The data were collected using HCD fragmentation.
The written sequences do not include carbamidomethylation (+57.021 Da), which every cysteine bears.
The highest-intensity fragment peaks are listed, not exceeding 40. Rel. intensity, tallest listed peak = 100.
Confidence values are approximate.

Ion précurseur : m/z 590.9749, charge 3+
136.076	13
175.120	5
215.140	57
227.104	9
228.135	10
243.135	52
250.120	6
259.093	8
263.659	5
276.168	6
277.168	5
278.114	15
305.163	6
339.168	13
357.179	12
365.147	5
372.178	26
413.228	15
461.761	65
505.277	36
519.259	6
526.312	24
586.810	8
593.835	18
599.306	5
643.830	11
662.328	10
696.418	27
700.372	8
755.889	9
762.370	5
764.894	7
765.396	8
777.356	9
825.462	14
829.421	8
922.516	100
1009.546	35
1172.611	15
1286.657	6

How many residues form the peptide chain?
15 residues long.

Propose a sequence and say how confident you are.
IEELNYSPQ(deam)GILHTR [99%]

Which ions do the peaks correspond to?
136.076,imm(Y)
175.120,y1
215.140,a2
227.104,internal PQ(deam)
228.135,internal LN
243.135,b2
250.120,internal NY-CO
259.093,internal EE
263.659,y4^2
276.168,y2
278.114,internal NY
339.168,internal ELN-H2O
357.179,internal ELN
365.147,internal NYS
372.178,b3
413.228,y3
461.761,y8^2
505.277,y9^2
526.312,y4
586.810,y10^2
599.306,b5
643.830,y11^2
696.418,y6
700.372,y12^2
755.889,y13-H2O^2
762.370,b6
764.894,y13^2
765.396,y13^2 iso1
825.462,y7
829.421,y14^2
922.516,y8
1009.546,y9
1172.611,y10
1286.657,y11